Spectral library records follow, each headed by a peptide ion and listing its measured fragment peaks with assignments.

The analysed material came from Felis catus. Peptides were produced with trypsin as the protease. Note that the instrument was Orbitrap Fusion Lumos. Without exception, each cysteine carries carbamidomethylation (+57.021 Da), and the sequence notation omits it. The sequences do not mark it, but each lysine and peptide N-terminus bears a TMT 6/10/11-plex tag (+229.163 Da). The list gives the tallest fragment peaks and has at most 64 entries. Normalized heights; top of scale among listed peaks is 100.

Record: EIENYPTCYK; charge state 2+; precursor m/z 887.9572
107.647	6	?
109.576	6	?
109.836	7	?
113.491	7	?
116.804	7	?
123.603	8	?
138.054	11	?
142.322	7	?
142.583	8	?
148.190	10	?
148.199	8	?
148.215	13	?
148.223	32	?
148.241	77	?
148.250	37	?
148.258	19	?
148.267	16	?
148.276	11	?
153.681	8	?
158.704	10	?
161.294	8	?
189.043	10	?
230.169	100	intact tag
248.181	12	?
254.470	9	?
264.609	11	?
273.240	9	?
331.217	23	a1
359.212	52	b1
376.275	48	y1
444.300	17	a2
472.298	15	b2
530.349	12	?
539.336	17	y2
541.077	10	?
601.337	33	b3
662.927	13	?
667.984	12	?
699.371	13	y3
699.508	12	?
705.881	15	?
715.382	50	b4
843.434	16	?
845.784	19	?
850.451	35	a5
856.416	68	?
870.127	13	?
878.443	36	b5
879.945	39	?
897.467	61	y5
898.472	68	y5 iso1
937.914	13	?
1002.942	12	?
1061.533	14	?
1175.579	14	?
1253.575	17	?
1304.615	12	?
1410.744	25	?
1617.799	19	?
1618.790	24	?
ID confidence: 99%

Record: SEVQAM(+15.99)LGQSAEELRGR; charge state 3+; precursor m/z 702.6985
101.071	2	imm Q
178.237	4	?
230.170	9	intact tag
232.140	2	y2
251.166	3	y4++
273.160	2	?
337.189	4	?
372.708	5	?
376.276	2	?
415.728	2	y7++
446.244	5	b2
459.244	2	y8++
459.312	2	?
509.838	2	?
517.319	2	a3
545.313	6	b3
551.784	2	y10++
560.360	21	?
562.337	1	?
608.324	3	y11++
613.339	2	y5-NH3
615.878	1	?
624.881	6	?
638.868	15	?
649.843	3	?
653.015	2	?
658.007	8	?
670.868	11	?
673.372	8	b4
675.360	4	?
680.912	3	?
681.366	100	p-CH4SO+++
693.921	4	?
696.693	1	p-H2O+++
697.691	2	?
742.383	2	y6-NH3
744.408	8	b5
749.394	3	?
798.923	2	?
813.420	3	y7-NH3
827.447	6	b6-CH4SO
845.491	10	?
863.448	2	a6
891.436	2	b6
900.454	4	y8-NH3
905.977	2	?
906.961	3	?
907.943	2	?
917.623	2	?
933.969	3	?
940.530	2	b7-CH4SO
942.479	2	?
942.980	17	?
965.968	2	?
974.981	2	?
1028.511	2	y9-NH3
1085.533	5	y10-NH3
1102.560	2	y10
1120.598	2	?
1175.682	2	?
1246.720	4	?
1248.719	9	?
1250.730	5	?
1281.656	1	?
ID confidence: 99%

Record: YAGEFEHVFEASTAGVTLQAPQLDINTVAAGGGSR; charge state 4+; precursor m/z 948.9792
101.071	32	imm Q
110.071	59	imm H
115.086	27	?
120.080	63	imm F
136.075	42	imm Y
159.091	65	?
178.237	76	?
208.993	20	?
215.139	20	internal TL
226.118	68	internal PQ
230.170	60	intact tag
246.957	21	?
248.180	22	?
376.275	75	?
387.197	20	?
406.916	20	?
433.215	34	y5
454.229	36	internal PQLD
473.327	58	?
504.247	24	y6
504.770	51	?
532.256	85	b7++
542.348	36	?
575.291	47	y7
581.790	52	b8++
655.323	21	b9++
657.379	25	?
666.999	32	?
674.415	39	?
675.997	24	?
719.847	100	b10++
735.385	39	?
755.362	80	b11++
772.401	25	?
782.779	21	?
789.874	54	b12-H2O++
798.879	25	b12++
831.394	34	?
831.490	31	?
832.609	25	?
840.399	86	b13-H2O++
867.017	33	?
867.508	20	?
875.914	64	b14-H2O++
885.420	24	?
887.436	46	?
889.449	52	y10
904.921	21	?
913.433	87	b15++
926.440	68	b6
962.961	24	b16++
1002.529	42	y11
1004.484	47	b17-H2O++
1004.651	28	?
1019.581	39	?
1058.516	26	?
1063.501	44	b7
1070.509	22	?
1117.552	63	y12
1123.126	33	?
1132.132	29	?
1230.639	49	y13
1318.361	23	?
1455.748	87	y15
ID confidence: 99%